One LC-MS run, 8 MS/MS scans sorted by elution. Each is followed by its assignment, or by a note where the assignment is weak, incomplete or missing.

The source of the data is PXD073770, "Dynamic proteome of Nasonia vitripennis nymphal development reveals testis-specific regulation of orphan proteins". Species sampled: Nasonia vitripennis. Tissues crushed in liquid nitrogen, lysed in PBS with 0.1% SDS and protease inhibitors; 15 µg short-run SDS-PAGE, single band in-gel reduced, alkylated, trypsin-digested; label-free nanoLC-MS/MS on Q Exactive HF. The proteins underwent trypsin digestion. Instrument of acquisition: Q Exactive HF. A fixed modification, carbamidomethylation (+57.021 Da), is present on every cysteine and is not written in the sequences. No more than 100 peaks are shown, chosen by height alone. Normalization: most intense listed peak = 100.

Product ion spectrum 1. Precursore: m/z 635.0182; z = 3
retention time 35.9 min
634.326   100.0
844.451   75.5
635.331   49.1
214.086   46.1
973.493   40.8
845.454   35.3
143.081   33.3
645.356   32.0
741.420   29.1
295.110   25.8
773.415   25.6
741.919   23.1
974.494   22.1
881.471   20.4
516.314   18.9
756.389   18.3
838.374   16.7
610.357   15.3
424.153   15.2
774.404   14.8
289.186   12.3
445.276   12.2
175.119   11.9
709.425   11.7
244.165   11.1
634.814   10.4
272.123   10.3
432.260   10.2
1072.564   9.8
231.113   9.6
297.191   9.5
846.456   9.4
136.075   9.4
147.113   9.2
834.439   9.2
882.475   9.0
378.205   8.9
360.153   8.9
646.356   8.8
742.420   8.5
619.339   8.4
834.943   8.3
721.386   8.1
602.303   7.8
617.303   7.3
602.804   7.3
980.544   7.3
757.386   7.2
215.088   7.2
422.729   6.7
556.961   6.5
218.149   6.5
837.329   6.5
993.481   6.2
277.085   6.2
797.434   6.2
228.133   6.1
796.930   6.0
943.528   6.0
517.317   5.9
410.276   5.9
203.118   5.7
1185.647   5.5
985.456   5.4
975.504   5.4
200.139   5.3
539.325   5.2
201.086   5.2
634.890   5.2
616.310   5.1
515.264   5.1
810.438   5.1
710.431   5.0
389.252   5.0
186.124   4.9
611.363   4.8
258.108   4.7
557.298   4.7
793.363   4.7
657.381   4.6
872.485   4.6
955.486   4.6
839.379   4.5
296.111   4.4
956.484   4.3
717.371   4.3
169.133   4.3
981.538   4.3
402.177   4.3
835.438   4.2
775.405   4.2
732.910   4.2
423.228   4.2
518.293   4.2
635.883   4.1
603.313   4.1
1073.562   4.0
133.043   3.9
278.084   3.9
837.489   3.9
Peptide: IQVTTETAEVLKDEGIR selected as M+1, more likely than not
Explained peaks: 175.12 = y1, 657.38 = b12²⁺, 756.39 = b7-NH3, 757.39 = b7-NH3 13C, 773.42 = b7, 844.45 = b8, 845.45 = b8 13C, 846.46 = b8 13C2, 955.49 = b9-H2O, 956.48 = b9-H2O 13C, 973.49 = b9, 974.49 = b9 13C, 975.50 = b9 13C2, 1072.56 = b10, 1073.56 = b10 13C, 1185.65 = b11

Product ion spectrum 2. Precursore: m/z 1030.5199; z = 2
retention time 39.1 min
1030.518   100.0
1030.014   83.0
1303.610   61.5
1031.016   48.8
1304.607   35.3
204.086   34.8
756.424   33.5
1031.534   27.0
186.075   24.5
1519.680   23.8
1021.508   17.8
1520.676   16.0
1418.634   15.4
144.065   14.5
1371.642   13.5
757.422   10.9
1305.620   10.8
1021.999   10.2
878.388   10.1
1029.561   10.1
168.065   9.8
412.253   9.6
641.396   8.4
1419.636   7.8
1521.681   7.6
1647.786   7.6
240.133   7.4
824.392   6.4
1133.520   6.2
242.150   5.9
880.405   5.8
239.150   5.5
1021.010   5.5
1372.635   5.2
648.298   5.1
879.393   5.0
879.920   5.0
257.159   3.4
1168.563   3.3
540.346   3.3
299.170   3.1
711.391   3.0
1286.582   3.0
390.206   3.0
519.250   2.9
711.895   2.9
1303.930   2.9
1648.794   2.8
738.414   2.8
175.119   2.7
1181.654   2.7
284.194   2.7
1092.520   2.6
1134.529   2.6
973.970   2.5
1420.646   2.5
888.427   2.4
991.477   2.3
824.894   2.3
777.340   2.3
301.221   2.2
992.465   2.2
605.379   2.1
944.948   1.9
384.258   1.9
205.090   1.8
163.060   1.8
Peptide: LGIQKTDPNTLTEEEQSR selected as M+1, almost certain
Elemental formula: C85H143N25O34
Cleavages seen: 14 of 17
Explained peaks: 175.12 = y1, 242.15 = int. IQ, 257.16 = int. QK, 284.19 = b3, 299.17 = int. GIQ, 384.26 = a4, 390.21 = y3, 412.25 = b4, 519.25 = y4, 540.35 = b5, 641.40 = b6, 648.30 = y5, 738.41 = b7-H2O, 756.42 = b7, 757.42 = b7 13C, 777.34 = y6, 824.39 = y14²⁺, 824.89 = y14²⁺ 13C, 878.39 = y7, 879.39 = y7 13C, 879.92 = y15-NH3²⁺, 888.43 = y15²⁺, 944.95 = y16²⁺, 991.48 = y8, 1021.01 = prec-H2O²⁺, 1021.51 = prec-NH3²⁺, 1030.01 = prec²⁺, 1030.52 = prec²⁺ 13C, 1031.02 = prec²⁺ 13C2, 1092.52 = y9, 1181.65 = b11, 1286.58 = y11-NH3, 1303.61 = y11, 1304.61 = y11 13C, 1305.62 = y11 13C2, 1418.63 = y12, 1419.64 = y12 13C, 1420.65 = y12 13C2, 1519.68 = y13, 1520.68 = y13 13C, 1521.68 = y13 13C2, 1647.79 = y14, 1648.79 = y14 13C

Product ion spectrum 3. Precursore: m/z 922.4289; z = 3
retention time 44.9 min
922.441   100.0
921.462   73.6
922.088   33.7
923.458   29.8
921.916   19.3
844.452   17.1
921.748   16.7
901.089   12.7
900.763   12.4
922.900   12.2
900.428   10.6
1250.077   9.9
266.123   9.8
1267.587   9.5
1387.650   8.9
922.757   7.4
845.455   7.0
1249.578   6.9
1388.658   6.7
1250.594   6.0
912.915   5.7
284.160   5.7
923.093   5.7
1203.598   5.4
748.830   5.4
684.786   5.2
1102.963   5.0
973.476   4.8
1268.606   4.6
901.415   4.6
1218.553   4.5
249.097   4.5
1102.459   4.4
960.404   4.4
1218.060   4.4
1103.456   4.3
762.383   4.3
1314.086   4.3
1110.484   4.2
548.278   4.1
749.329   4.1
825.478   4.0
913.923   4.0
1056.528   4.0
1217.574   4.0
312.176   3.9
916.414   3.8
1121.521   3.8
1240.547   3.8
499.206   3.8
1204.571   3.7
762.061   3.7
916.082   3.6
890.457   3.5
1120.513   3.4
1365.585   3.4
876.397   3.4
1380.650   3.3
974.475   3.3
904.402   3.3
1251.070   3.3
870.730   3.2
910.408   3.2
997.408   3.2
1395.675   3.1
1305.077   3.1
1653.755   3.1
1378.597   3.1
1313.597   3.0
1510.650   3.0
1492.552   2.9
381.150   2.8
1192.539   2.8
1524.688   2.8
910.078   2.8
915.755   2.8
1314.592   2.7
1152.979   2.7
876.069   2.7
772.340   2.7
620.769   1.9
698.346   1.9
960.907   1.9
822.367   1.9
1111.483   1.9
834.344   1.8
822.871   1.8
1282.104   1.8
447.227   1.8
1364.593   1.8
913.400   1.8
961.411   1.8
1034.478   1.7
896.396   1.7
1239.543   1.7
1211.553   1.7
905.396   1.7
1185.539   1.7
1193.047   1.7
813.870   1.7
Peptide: HQDSAASHYIEEKFM(ox)EPQTETIR selected as M+2, almost certain
Elemental formula: C118H179N33O42S
Cleavages seen: 12 of 22
Explained peaks: 249.10 = b2-NH3, 266.12 = b2, 381.15 = b3, 499.21 = b9²⁺, 684.79 = b12²⁺, 698.35 = y11²⁺, 748.83 = b13²⁺, 749.33 = b13²⁺ 13C, 822.37 = b14²⁺, 822.87 = b14²⁺ 13C, 834.34 = b8, 844.45 = y7, 845.46 = y7 13C, 876.07 = y22³⁺, 876.40 = y22³⁺ 13C, 915.76 = prec-H2O³⁺, 916.08 = prec-H2O³⁺ 13C, 916.41 = prec-H2O³⁺ 13C2, 921.75 = prec³⁺, 922.09 = prec³⁺ 13C, 960.40 = b16²⁺, 960.91 = b16²⁺ 13C, 961.41 = b16²⁺ 13C2, 973.48 = y8, 974.48 = y8 13C, 997.41 = b9, 1056.53 = y9-CH4SO, 1110.48 = b10, 1111.48 = b10 13C, 1120.51 = y9, 1121.52 = y9 13C, 1203.60 = y10-CH4SO, 1217.57 = y21-CH4SO²⁺, 1239.54 = b11, 1240.55 = y21-H2O²⁺, 1249.58 = y21²⁺, 1250.08 = y21²⁺ 13C, 1267.59 = y10, 1305.08 = y22-NH3²⁺, 1313.60 = y22²⁺, 1395.68 = y11, 1653.76 = y13

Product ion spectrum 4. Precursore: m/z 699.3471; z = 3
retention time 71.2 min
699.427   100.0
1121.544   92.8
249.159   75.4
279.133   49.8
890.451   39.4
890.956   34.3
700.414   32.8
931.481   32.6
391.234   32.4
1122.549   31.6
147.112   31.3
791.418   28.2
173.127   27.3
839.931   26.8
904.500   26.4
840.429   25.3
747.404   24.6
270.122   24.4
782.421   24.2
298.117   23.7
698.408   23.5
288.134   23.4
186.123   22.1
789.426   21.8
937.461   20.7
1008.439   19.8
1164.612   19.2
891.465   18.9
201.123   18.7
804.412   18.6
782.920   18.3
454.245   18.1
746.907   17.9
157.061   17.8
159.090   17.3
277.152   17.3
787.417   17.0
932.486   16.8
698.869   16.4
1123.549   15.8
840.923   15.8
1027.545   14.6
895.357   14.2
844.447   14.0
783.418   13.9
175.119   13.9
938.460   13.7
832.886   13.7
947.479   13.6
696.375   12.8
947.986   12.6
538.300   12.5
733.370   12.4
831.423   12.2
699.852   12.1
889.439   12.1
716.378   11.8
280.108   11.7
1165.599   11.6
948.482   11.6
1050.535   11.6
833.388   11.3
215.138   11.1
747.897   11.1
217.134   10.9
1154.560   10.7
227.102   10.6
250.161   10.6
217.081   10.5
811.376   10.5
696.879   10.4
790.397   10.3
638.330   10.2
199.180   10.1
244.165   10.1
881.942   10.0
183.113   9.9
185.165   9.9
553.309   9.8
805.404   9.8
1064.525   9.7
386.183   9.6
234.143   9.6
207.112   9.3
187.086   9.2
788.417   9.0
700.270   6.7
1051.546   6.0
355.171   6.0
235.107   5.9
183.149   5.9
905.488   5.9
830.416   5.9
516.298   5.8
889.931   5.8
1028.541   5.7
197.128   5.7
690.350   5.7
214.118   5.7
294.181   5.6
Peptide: EWTDATVQHDVKFFPFK selected as M+1, almost certain
Elemental formula: C100H139N23O27
Cleavages seen: 10 of 16
Explained peaks: 147.11 = y1, 159.09 = immonium W, 277.15 = y2-NH3, 288.13 = a2, 294.18 = y2, 298.12 = b2-H2O, 391.23 = y3, 538.30 = y4, 638.33 = y10-NH3²⁺, 696.38 = y11²⁺, 696.88 = y11²⁺ 13C, 746.91 = y12²⁺, 747.40 = y12²⁺ 13C, 782.42 = y13²⁺, 782.92 = y13²⁺ 13C, 783.42 = y13²⁺ 13C2, 831.42 = y14-NH3²⁺, 839.93 = y14²⁺, 840.43 = y14²⁺ 13C, 881.94 = y15-NH3²⁺, 890.45 = y15²⁺, 890.96 = y15²⁺ 13C, 891.47 = y15²⁺ 13C2, 1164.61 = y9

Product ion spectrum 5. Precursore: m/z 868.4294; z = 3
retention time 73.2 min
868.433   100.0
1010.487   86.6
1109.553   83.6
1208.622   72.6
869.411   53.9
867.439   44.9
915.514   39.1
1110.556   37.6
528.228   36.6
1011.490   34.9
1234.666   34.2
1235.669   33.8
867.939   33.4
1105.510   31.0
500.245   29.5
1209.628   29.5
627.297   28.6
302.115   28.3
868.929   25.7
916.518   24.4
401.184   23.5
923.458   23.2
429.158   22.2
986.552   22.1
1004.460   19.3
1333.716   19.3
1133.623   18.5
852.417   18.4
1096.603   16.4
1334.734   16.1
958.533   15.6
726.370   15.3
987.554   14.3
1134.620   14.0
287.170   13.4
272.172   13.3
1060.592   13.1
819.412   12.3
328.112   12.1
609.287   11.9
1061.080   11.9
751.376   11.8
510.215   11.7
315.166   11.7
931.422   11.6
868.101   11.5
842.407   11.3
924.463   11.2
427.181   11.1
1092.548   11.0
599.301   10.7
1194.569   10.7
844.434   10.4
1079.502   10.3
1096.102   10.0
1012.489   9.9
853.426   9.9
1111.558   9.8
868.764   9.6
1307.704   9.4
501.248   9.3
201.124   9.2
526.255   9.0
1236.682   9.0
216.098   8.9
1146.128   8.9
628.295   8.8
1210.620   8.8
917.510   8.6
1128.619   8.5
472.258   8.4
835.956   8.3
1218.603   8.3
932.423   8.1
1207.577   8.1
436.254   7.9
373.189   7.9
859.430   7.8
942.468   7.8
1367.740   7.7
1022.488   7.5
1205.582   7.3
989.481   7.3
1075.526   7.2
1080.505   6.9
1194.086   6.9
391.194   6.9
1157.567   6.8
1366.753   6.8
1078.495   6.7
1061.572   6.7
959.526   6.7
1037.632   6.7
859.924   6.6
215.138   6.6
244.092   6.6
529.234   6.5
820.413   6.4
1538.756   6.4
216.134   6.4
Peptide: unidentified

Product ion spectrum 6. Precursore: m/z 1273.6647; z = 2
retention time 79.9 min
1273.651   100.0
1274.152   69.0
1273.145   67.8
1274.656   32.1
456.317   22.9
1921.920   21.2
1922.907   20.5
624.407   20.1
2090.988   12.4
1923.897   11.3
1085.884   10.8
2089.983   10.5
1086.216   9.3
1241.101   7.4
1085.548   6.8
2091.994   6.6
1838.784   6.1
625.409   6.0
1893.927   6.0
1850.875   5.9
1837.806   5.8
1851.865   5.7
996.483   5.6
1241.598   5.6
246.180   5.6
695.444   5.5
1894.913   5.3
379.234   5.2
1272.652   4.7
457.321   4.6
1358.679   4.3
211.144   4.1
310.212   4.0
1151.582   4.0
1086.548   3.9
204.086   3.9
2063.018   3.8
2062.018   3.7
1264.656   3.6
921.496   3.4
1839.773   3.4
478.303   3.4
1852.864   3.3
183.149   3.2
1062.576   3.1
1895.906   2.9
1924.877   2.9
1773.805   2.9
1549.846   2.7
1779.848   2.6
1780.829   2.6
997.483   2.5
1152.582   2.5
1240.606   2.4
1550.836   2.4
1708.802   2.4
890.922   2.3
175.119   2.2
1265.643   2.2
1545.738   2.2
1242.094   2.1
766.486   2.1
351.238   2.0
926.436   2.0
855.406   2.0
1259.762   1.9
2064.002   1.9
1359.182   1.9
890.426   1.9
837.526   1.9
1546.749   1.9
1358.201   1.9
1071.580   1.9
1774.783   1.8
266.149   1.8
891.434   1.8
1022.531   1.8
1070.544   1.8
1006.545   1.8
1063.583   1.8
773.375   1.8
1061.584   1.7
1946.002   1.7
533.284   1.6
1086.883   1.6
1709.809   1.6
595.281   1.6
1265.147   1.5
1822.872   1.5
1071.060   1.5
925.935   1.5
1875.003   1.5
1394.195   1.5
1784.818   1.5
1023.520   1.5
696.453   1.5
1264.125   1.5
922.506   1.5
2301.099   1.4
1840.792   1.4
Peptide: IYEEFASRPSFFAYAAAPAPIVK selected as M+1, almost certain
Elemental formula: C123H177N27O32
Cleavages seen: 9 of 22
Explained peaks: 183.15 = int. PI-CO, 211.14 = int. PI, 246.18 = y2, 266.15 = int. PAP, 310.21 = int. PIV, 379.23 = int. PAPI, 456.32 = y4, 457.32 = y4 13C, 478.30 = int. PAPIV, 624.41 = y6, 625.41 = y6 13C, 695.44 = y7, 696.45 = y7 13C, 766.49 = y8, 773.38 = b13²⁺, 837.53 = y9, 890.43 = b15²⁺, 890.92 = b15²⁺ 13C, 925.94 = b16²⁺, 926.44 = b16²⁺ 13C, 996.48 = b8, 997.48 = b8 13C, 1070.54 = y20²⁺, 1264.66 = prec-NH3²⁺, 1265.15 = prec-NH3²⁺ 13C, 1265.64 = prec-NH3²⁺ 13C2, 1545.74 = b13, 1546.75 = b13 13C, 1549.85 = y15, 1708.80 = b14, 1709.81 = b14 13C, 1779.85 = b15, 1822.87 = a16, 1850.88 = b16, 1851.87 = b16 13C, 1852.86 = b16 13C2, 1893.93 = a17, 1921.92 = b17, 1922.91 = b17 13C, 1923.90 = b17 13C2, 2062.02 = a19, 2063.02 = a19 13C, 2089.98 = b19, 2090.99 = b19 13C, 2091.99 = b19 13C2

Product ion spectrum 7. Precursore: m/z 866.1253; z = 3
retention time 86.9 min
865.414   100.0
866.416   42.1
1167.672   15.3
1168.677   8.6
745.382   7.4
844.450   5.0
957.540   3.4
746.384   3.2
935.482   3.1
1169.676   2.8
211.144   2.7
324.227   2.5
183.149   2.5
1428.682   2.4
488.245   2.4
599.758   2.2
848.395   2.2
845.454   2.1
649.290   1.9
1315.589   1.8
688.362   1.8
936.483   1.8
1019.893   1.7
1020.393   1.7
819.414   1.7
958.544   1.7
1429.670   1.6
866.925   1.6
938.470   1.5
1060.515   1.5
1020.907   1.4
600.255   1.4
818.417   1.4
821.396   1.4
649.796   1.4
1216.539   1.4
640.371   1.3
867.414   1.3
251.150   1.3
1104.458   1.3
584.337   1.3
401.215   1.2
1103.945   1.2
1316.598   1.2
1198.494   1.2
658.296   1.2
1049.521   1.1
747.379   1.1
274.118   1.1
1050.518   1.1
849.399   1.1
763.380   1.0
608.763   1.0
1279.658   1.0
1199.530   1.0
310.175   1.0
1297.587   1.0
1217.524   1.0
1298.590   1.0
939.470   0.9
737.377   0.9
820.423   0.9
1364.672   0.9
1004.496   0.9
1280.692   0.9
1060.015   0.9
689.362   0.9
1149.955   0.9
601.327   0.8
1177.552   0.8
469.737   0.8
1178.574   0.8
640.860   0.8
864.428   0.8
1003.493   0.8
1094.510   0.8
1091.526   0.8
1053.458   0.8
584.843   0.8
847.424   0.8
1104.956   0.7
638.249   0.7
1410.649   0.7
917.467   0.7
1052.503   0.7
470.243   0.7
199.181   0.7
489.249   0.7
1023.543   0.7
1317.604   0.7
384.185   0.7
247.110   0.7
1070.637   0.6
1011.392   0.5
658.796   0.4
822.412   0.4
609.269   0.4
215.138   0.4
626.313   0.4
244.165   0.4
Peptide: VM(ox)EDFKDSFTVIPILVGSLSPER selected as M+1, almost certain
Elemental formula: C117H187N27O37S
Cleavages seen: 12 of 22
Explained peaks: 183.15 = int. IP-CO, 211.14 = int. IP, 247.11 = b2, 324.23 = int. IPI, 384.19 = y3-NH3, 401.22 = y3, 488.25 = y4, 489.25 = y4 13C, 584.34 = y11²⁺, 584.84 = y11²⁺ 13C, 599.76 = b10-H2O²⁺, 600.26 = b10-H2O²⁺ 13C, 601.33 = y5, 608.76 = b10²⁺, 609.27 = b10²⁺ 13C, 638.25 = b5, 649.29 = b11-H2O²⁺, 649.80 = b11-H2O²⁺ 13C, 658.30 = b11²⁺, 658.80 = b11²⁺ 13C, 688.36 = y6, 689.36 = y6 13C, 745.38 = y7, 746.38 = y7 13C, 844.45 = y8, 845.45 = y8 13C, 917.47 = b16-NH3²⁺, 957.54 = y9, 958.54 = y9 13C, 1167.67 = y11, 1168.68 = y11 13C, 1169.68 = y11 13C2, 1198.49 = b10-H2O, 1297.59 = b11-H2O, 1298.59 = b11-H2O 13C, 1315.59 = b11, 1316.60 = b11 13C, 1317.60 = b11 13C2, 1364.67 = b12-CH4SO, 1410.65 = b12-H2O, 1428.68 = b12

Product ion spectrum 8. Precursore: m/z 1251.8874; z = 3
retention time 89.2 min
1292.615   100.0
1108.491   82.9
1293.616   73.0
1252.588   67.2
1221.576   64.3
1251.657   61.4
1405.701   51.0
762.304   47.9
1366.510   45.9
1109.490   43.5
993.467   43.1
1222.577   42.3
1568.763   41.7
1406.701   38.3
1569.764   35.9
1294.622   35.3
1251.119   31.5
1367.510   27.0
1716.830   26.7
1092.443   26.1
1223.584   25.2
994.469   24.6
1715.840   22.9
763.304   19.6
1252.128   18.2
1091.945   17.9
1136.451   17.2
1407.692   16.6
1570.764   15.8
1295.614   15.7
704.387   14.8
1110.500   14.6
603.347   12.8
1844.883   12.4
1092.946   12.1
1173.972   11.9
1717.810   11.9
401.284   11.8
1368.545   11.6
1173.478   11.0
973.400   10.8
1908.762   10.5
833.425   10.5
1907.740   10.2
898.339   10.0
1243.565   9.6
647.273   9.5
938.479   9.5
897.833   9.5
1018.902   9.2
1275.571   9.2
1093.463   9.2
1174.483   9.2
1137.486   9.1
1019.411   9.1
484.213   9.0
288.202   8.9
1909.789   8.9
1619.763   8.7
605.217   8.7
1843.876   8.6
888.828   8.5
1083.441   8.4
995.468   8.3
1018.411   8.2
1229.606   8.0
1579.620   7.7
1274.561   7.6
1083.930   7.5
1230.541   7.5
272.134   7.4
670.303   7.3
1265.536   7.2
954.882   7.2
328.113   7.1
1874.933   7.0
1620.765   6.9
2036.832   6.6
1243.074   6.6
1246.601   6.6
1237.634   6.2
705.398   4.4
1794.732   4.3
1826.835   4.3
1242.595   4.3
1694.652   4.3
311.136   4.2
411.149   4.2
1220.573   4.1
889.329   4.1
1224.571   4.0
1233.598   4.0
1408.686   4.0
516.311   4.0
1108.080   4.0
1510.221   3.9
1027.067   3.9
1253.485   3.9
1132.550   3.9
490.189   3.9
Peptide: DRPDYDPNYDDPDDTLQFYIALDCETSDILR selected as M+3, almost certain
Elemental formula: C162H236N40O61S
Cleavages seen: 22 of 30
Explained peaks: 272.13 = b2, 288.20 = y2, 311.14 = int. FY, 328.11 = int. DDP, 401.28 = y3, 484.21 = b4, 490.19 = int. YDPN, 516.31 = y4, 603.35 = y5, 605.22 = int. PNYDD, 647.27 = b5, 670.30 = int. PDDTLQ, 704.39 = y6, 762.30 = b6, 763.30 = b6 13C, 833.43 = y7, 888.83 = b15-H2O²⁺, 889.33 = b15-H2O²⁺ 13C, 897.83 = b15²⁺, 898.34 = b15²⁺ 13C, 973.40 = b8, 993.47 = y8, 994.47 = y8 13C, 995.47 = y8 13C2, 1018.41 = b17²⁺, 1083.44 = b18-NH3²⁺, 1091.95 = b18²⁺, 1092.44 = b18²⁺ 13C, 1092.95 = b18²⁺ 13C2, 1108.49 = y9, 1109.49 = y9 13C, 1110.50 = y9 13C2, 1136.45 = b9, 1173.48 = b19²⁺, 1173.97 = b19²⁺ 13C, 1174.48 = b19²⁺ 13C2, 1221.58 = y10, 1222.58 = y10 13C, 1223.58 = y10 13C2, 1265.54 = b21²⁺, 1275.57 = y11-NH3, 1292.62 = y11, 1293.62 = y11 13C, 1294.62 = y11 13C2, 1295.61 = y11 13C3, 1366.51 = b11, 1367.51 = b11 13C, 1405.70 = y12, 1406.70 = y12 13C, 1568.76 = y13, 1569.76 = y13 13C, 1570.76 = y13 13C2, 1715.84 = y14, 1716.83 = y14 13C, 1826.84 = y15-NH3, 1843.88 = y15, 1844.88 = y15 13C, 1907.74 = b16